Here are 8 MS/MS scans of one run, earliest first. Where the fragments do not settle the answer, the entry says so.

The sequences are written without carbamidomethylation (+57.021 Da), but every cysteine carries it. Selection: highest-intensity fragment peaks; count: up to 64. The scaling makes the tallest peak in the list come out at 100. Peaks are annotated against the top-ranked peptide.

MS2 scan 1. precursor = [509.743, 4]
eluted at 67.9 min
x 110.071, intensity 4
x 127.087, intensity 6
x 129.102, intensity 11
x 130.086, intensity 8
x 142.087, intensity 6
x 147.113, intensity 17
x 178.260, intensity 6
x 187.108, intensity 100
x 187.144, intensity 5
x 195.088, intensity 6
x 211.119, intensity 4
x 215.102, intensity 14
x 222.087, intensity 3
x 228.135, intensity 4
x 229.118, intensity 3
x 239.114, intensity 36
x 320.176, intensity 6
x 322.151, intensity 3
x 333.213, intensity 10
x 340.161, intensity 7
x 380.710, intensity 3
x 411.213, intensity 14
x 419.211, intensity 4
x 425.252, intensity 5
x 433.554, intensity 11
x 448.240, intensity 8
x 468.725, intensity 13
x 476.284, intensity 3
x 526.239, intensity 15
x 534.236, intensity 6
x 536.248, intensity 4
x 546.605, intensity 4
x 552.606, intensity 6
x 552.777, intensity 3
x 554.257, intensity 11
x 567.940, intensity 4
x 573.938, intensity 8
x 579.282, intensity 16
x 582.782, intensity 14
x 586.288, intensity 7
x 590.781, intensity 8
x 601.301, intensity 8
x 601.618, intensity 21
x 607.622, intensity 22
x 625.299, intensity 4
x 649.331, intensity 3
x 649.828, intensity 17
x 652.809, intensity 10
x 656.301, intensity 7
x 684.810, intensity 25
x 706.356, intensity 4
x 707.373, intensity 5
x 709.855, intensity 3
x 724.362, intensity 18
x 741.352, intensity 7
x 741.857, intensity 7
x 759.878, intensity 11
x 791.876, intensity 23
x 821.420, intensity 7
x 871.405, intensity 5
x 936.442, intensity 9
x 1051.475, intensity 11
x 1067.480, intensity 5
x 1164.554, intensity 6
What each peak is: immonium H 110.071, y1-H2O 129.102, y1-NH3 130.086, y1 147.113, a2 187.108, int(TH-CO) 211.119, b2 215.102, int(LD) 229.118, int(TH) 239.114, int(THT-H2O) 322.151, y3 333.213, int(THT) 340.161, y7^2 411.213, y4 448.240, y8^2 468.725, y9^2 526.239, b5-H2O 536.248, b5 554.257, y15^3 573.938, y5 579.282, y10^2 582.782, y16^3 607.622, b6-H2O 649.331, y12-CH4SO^2 652.809, y11^2 656.301, y12^2 684.810, b7-H2O 706.356, y6 707.373, b7 724.362, y13^2 741.352, y13^2+i 741.857, y14-CH4SO^2 759.878, y14^2 791.876, y7 821.420, b8 871.405, y8 936.442, y9 1051.475, y10 1164.554
Top hit: DVTHTLGM(ox)LDDNKMDSVK as its M+1 isotope
Confidence: 99%
Backbone bonds with an ion: 15 of 17

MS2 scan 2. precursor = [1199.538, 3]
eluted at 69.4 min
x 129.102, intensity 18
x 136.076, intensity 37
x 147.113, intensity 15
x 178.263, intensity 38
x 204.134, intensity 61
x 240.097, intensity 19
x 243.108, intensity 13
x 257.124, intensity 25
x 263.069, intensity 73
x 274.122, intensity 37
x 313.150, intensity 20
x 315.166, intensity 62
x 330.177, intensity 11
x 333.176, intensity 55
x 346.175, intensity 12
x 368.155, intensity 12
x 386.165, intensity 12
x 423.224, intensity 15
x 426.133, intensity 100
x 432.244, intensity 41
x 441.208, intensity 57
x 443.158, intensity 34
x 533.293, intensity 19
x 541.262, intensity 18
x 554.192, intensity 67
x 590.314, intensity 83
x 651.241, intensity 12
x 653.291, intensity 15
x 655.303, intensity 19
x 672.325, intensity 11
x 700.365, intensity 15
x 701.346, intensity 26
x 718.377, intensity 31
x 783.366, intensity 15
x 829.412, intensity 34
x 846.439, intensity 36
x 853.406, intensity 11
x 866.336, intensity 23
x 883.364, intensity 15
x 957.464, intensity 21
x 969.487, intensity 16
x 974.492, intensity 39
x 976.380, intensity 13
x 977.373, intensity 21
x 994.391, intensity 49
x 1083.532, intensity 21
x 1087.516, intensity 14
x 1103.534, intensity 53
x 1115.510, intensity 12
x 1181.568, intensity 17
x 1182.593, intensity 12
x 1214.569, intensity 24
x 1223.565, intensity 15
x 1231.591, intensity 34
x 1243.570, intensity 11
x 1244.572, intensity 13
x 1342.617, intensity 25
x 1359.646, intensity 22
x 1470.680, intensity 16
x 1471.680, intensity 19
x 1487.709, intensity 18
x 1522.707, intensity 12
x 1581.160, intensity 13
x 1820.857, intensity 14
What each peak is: y1-H2O 129.102, immonium Y 136.076, y1 147.113, y2 204.134, int(QN) 243.108, int(QQ) 257.124, b2 263.069, int(QPS) 313.150, y3-H2O 315.166, y3 333.176, int(QQE-H2O) 368.155, int(QQE) 386.165, b3 426.133, y4 432.244, int(QPSQ) 441.208, y5 533.293, int(PDSLQ) 541.262, b4 554.192, y6 590.314, b5 651.241, int(PSQQPD) 653.291, int(PDSLQN) 655.303, y7-H2O 700.365, y7-NH3 701.346, y7 718.377, y8-NH3 829.412, y8 846.439, b7 866.336, y9-NH3 957.464, y9 974.492, b8-H2O 976.380, b8-NH3 977.373, b8 994.391, y10 1103.534, y11-NH3 1214.569, y11 1231.591, y22-NH3^2 1244.572, y12-NH3 1342.617, y12 1359.646, y13-NH3 1470.680, y13-NH3+i 1471.680, y13 1487.709
Top hit: M(ox)DYQPSQQPDSLQNQGFQQQQEQQQGTVEGK as its M+1 isotope
Confidence: 95%
Backbone bonds with an ion: 19 of 30

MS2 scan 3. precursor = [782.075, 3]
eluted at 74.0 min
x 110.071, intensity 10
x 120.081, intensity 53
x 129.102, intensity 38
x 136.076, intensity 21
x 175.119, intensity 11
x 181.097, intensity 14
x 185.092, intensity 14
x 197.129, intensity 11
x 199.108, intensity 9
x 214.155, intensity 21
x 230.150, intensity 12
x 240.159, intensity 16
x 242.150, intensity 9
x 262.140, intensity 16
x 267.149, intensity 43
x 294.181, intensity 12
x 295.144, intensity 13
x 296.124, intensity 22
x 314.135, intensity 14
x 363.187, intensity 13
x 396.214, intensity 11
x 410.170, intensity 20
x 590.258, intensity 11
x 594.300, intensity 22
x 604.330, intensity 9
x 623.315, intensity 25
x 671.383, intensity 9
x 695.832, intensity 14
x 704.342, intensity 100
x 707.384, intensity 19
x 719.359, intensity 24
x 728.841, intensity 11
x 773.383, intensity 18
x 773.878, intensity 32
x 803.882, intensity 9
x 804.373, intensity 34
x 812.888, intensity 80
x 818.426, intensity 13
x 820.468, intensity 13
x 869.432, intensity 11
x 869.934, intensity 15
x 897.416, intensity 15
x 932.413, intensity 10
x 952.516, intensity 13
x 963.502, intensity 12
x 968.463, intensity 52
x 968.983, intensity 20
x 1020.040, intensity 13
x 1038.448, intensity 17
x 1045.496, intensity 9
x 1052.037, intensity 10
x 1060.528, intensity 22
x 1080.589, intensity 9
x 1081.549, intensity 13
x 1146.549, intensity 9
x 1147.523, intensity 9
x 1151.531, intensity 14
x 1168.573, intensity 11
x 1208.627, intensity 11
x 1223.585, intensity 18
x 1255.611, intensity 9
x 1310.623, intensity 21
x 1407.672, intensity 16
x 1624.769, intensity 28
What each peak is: immonium H 110.071, immonium Y 136.076, y1 175.119, a2 214.155, b2 242.150, y4 594.300, y5 707.384, y6 820.468
Top hit: QIILMQQHQQQM(ox)LIYQQR as its M+1 isotope
Confidence: 35%
Other candidates: QIILM(ox)QQHQQQMLIYQQR as its M+1 isotope 20%
Localization is not certain.

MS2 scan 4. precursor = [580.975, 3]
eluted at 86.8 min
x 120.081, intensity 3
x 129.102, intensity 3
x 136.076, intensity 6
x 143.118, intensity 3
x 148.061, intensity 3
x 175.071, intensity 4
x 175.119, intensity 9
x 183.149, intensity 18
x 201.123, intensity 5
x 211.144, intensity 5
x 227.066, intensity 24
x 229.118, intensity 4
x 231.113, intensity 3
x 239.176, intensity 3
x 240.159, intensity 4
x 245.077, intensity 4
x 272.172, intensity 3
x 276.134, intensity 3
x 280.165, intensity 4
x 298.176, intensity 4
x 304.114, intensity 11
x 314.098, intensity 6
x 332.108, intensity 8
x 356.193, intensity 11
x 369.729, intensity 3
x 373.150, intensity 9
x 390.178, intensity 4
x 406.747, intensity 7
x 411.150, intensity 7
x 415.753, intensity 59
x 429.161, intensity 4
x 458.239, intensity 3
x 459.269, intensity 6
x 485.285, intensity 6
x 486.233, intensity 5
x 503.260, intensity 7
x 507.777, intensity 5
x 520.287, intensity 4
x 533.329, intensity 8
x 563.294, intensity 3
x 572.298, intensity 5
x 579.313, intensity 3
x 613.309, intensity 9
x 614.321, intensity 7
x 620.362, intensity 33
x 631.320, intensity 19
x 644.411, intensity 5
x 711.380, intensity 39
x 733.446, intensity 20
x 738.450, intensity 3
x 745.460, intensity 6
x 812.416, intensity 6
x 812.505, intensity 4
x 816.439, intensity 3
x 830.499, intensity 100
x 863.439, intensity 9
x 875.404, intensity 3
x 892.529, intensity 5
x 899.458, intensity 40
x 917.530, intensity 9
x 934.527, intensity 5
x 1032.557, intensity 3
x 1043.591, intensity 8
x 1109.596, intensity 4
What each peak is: immonium F 120.081, y1 175.119, y2 272.172, b2 276.134, int(PIS-H2O) 280.165, int(PIS) 298.176, y6^2 356.193, b3-NH3 373.150, b3 390.178, y4 485.285, b4-NH3 486.233, b4 503.260, b5-H2O 613.309, y5 614.321, b5 631.320, y6 711.380, y8 899.458, y10 1109.596
Top hit: QFNLQPISTPENVPR as its M+1 isotope
Confidence: 99%
Backbone bonds with an ion: 10 of 14

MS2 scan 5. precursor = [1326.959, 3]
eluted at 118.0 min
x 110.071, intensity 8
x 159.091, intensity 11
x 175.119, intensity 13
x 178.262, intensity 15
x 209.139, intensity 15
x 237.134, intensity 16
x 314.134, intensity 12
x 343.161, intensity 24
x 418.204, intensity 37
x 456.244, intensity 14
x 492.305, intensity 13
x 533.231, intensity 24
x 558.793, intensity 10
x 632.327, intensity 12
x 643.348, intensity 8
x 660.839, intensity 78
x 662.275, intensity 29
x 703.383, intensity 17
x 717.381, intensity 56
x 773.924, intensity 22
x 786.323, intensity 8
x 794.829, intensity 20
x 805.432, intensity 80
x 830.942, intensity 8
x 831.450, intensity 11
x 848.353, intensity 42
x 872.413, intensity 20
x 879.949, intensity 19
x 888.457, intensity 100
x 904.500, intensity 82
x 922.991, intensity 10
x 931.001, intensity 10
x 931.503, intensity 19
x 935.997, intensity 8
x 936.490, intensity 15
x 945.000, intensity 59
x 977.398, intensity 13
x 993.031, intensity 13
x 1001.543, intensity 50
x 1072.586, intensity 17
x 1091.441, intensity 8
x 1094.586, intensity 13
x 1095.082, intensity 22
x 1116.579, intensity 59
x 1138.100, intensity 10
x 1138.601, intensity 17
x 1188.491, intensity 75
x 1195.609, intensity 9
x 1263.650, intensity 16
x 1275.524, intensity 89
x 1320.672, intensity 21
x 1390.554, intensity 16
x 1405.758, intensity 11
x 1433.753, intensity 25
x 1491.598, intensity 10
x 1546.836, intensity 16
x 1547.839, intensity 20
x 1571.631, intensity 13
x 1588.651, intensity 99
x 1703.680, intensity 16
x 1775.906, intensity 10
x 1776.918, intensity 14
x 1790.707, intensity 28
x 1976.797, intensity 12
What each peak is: immonium H 110.071, immonium W 159.091, y1 175.119, a2 209.139, b2 237.134, int(PTD) 314.134, int(IND) 343.161, y3 418.204, int(LIND) 456.244, b4 492.305, y4 533.231, b10^2 558.793, b11^2 632.327, int(PDFGLI) 643.348, b12^2 660.839, y5 662.275, b13^2 717.381, b14^2 773.924, y13-NH3^2 786.323, y13^2 794.829, b7 805.432, b15^2 830.942, b15^2+i 831.450, y6 848.353, b16-NH3^2 879.949, b16^2 888.457, b8 904.500, b17-H2O^2 935.997, b17-NH3^2 936.490, b17^2 945.000, y7 977.398, b18-NH3^2 993.031, b9 1001.543, y8 1091.441, b19^2 1094.586, b19^2+i 1095.082, b10 1116.579, b20^2 1138.100, b20^2+i 1138.601, y9 1188.491, b21^2 1195.609, b11 1263.650, y10 1275.524, b12 1320.672, y11 1390.554, a13 1405.758, b13 1433.753, y12 1491.598, b14 1546.836, b14+i 1547.839, y13-NH3 1571.631, y13 1588.651, y14 1703.680, b16 1775.906, b16+i 1776.918, y15 1790.707, y16 1976.797
Top hit: HVVRPTDVPDFGLINDLLWSDPTDSPNEWEDNER as its M+1 isotope
Confidence: 99%
Backbone bonds with an ion: 28 of 33

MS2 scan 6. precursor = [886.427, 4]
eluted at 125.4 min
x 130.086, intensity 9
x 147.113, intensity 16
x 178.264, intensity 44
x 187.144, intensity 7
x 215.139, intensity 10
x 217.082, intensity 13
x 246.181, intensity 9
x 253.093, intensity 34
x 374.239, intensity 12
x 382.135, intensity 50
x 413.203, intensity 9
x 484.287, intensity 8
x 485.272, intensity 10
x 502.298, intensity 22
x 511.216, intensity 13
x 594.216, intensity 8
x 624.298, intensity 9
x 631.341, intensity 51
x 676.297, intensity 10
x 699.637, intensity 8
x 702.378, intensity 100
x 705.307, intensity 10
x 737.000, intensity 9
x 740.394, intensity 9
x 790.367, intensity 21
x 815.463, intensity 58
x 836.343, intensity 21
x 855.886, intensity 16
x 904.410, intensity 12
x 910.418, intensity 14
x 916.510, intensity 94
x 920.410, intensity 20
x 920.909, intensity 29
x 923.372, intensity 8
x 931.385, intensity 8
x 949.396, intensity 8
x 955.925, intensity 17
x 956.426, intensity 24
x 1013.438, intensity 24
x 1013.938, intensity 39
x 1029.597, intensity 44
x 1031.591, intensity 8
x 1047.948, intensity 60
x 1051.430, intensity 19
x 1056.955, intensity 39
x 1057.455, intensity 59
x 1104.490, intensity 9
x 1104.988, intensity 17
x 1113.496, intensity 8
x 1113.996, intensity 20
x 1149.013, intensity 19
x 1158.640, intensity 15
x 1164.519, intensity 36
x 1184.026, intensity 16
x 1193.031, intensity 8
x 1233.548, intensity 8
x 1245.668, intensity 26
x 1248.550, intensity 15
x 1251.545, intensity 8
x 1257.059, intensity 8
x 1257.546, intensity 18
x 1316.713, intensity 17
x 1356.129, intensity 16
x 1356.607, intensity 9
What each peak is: y1-NH3 130.086, y1 147.113, int(LT-CO) 187.144, int(LT) 215.139, int(ES) 217.082, y2 246.181, b2 253.093, y3 374.239, b3 382.135, y4-H2O 484.287, y4-NH3 485.272, y4 502.298, b5 594.216, y5 631.341, y6 702.378, b14^2 790.367, y7 815.463, b7 836.343, b15^2 855.886, y8 916.510, b16^2 920.410, b16^2+i 920.909, b8 923.372, b17^2 955.925, b17^2+i 956.426, b18^2 1013.438, b18^2+i 1013.938, y9 1029.597, b19-H2O^2 1047.948, b9 1051.430, b19^2 1056.955, b19^2+i 1057.455, b20-H2O^2 1104.490, b20-NH3^2 1104.988, b20^2 1113.496, b20^2+i 1113.996, b21^2 1149.013, y10 1158.640, b10 1164.519, b22-NH3^2 1184.026, b11-H2O 1233.548, y11 1245.668, b23-NH3^2 1248.550, b11 1251.545, b23^2 1257.059, y12 1316.713
Top hit: DHEPDLESQISKAEMEADSLASELTLAEQQVK as its M+1 isotope
Confidence: 99%
Backbone bonds with an ion: 26 of 31

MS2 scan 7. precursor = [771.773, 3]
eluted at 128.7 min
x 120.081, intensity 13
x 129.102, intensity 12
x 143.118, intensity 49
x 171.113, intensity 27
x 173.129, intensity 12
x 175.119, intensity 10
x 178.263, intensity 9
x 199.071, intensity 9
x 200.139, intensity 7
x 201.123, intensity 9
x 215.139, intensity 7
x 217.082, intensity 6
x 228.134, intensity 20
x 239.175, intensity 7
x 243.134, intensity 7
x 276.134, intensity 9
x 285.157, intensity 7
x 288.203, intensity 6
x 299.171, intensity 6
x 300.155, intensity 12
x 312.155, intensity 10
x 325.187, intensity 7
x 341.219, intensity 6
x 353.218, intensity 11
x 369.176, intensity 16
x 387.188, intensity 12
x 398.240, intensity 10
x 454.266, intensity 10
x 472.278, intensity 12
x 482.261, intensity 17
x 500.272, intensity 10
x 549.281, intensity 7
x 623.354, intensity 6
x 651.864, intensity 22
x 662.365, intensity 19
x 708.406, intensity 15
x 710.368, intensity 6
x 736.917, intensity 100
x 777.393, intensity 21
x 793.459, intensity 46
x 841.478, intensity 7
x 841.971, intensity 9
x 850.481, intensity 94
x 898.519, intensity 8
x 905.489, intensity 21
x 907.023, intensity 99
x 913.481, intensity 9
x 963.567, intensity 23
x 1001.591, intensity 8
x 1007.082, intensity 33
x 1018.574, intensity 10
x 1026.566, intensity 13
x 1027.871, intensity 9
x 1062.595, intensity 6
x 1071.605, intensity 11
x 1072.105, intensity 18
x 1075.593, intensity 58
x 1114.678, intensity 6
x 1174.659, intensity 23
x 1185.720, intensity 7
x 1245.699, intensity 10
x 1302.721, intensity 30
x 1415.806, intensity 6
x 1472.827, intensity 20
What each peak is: a2 143.118, b2 171.113, int(SL-CO) 173.129, y1 175.119, int(ES-H2O) 199.071, int(LN-CO) 200.139, int(SL) 201.123, int(LT) 215.139, int(ES) 217.082, int(LN) 228.134, int(LE) 243.134, int(NIG) 285.157, int(GLGA) 299.171, b3 300.155, int(LLN) 341.219, b4-H2O 369.176, b4 387.188, int(LNIG) 398.240, a5 472.278, b5-H2O 482.261, b5 500.272, y4 549.281, y11^2 623.354, y12^2 651.864, y5 662.365, y13^2 708.406, b7-NH3 710.368, y14^2 736.917, y6 777.393, y15^2 793.459, y16-H2O^2 841.478, y16-NH3^2 841.971, y16^2 850.481, y7 905.489, y17^2 907.023, y18^2 963.567, y19^2 1007.082, y8 1018.574, y20-H2O^2 1062.595, y20^2 1071.605, y20^2+i 1072.105, y9 1075.593, y10 1174.659, y11 1245.699, y12 1302.721, y13 1415.806, y14 1472.827
Top hit: GLESLLNIGLGAVGLKDLTLCR as its M+1 isotope
Confidence: 99%
Backbone bonds with an ion: 18 of 21

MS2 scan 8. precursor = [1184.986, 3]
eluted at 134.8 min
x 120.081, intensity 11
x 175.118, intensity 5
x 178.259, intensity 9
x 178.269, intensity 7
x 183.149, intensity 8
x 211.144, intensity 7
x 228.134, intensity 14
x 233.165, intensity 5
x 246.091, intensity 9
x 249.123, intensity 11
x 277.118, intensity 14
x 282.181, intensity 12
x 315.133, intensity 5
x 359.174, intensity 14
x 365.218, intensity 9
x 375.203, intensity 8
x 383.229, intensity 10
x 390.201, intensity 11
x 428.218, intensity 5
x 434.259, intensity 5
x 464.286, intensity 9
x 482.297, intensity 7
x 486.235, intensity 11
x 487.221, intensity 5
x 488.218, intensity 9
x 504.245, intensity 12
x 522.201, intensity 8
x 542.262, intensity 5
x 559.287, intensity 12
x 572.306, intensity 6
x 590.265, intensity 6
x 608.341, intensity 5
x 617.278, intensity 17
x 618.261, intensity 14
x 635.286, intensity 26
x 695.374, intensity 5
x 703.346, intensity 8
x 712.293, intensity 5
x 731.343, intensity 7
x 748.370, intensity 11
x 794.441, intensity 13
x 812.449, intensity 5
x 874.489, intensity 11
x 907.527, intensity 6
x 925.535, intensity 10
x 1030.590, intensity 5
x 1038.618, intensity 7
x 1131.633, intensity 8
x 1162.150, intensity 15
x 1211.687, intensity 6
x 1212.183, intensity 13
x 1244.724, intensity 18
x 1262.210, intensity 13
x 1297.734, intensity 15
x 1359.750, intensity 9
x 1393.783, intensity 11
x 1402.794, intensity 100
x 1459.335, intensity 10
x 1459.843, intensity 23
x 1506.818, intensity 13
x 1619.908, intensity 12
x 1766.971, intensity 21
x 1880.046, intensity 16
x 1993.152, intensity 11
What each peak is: immonium F 120.081, int(LP-CO) 183.149, int(LP) 211.144, int(IN) 228.134, int(NM) 246.091, a2 249.123, b2 277.118, int(PIA) 282.181, int(INM) 359.174, int(FIN) 375.203, int(PIAT) 383.229, b3 390.201, y4 434.259, int(PIATV) 482.297, b4-H2O 486.235, b4-NH3 487.221, b4 504.245, b5-H2O 617.278, b5-NH3 618.261, b5 635.286, b6-NH3 731.343, b6 748.370, y8 874.489, y9 1030.590, y10 1131.633, y21^2 1162.150, y22^2 1211.687, y22^2+i 1212.183, y11 1244.724, y23^2 1262.210, y24^2 1297.734, y12 1359.750, y26-H2O^2 1393.783, y26^2 1402.794, y27^2 1459.335, y27^2+i 1459.843, y13 1506.818, y14 1619.908, y15 1766.971, y16 1880.046, y17 1993.152
Top hit: EFINMLPIATVGSSVIIFLFDLTRPETLSSIK as its M+1 isotope
Confidence: 99%
Backbone bonds with an ion: 20 of 31

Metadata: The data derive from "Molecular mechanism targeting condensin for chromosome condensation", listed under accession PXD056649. The sample originates from Saccharomyces cerevisiae. Crosslinking mass spectrometry of recombinant budding yeast proteins to map how the shugoshin Sgo1 binds the condensin subunit Ycg1. Full-length Sgo1 with the condensin holo-complex, and an Sgo1 fragment (350-590) with a Ycg1-Brn1 subcomplex, were crosslinked with BS3 or EDC and the crosslinked bands were digested and analysed. The sample: material: recombinant full-length Sgo1 with condensin holo-complex; treatment: BS3 crosslinking; extract: gel band, GluC then trypsin digest. Digestion was done with trypsin. Spectrometer: Orbitrap Fusion Lumos.